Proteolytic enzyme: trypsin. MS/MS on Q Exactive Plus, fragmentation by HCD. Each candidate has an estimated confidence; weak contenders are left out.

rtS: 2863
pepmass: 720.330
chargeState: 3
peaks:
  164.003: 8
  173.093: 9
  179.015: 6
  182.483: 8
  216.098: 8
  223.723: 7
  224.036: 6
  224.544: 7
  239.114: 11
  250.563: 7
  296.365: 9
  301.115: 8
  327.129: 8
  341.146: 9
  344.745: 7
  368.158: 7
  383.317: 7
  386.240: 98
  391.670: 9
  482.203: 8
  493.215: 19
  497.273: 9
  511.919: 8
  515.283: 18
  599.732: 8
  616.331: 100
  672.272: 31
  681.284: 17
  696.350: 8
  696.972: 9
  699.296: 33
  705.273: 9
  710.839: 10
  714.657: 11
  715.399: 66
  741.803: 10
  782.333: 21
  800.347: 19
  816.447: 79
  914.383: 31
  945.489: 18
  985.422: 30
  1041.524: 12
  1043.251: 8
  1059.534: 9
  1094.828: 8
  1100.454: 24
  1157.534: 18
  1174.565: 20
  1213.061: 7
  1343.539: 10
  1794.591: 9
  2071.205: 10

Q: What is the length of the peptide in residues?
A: A total of 20 residues.

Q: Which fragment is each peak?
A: 386.24 -> y4, 515.28 -> y5 +E, 616.33 -> y6 +T, 715.40 -> y7 +V, 816.45 -> y8 +T, 945.49 -> y9 +E, 1059.53 -> y10 +N, 1174.57 -> y11 +D, 239.11 -> b2 +HT, 368.16 -> b3 +E, 699.30 -> b6 +TTE, 800.35 -> b7 +T, 914.38 -> b8 +N, 985.42 -> b9 +A, 493.22 -> b9++, 1100.45 -> b10 +D, 1343.54 -> b12 +NE, 672.27 -> b12++, 497.27 -> y5-H2O, 1041.52 -> y10-H2O, 1157.53 -> y11-NH3, 681.28 -> b6-H2O, 341.15 -> b6-H2O++, 782.33 -> b7-H2O, 391.67 -> b7-H2O++, 714.66 -> prec-NH3+++, 216.10 -> int(TN), 301.12 -> int(NAD)

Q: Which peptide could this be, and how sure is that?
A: HTETTETNADNETVTEPAAK
Probability correct: 99%
Next best: -

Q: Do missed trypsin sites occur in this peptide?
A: Count: 0.

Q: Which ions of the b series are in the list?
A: b2, b3, b6, b7, b8, b9, b10 and b12.

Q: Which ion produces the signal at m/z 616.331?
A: m/z 616.331: y6, the last 6 residues (TEPAAK), charge 1+.

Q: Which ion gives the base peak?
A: The peak at m/z 616.331 comes from y6, that is, the last 6 residues (TEPAAK), charge 1+.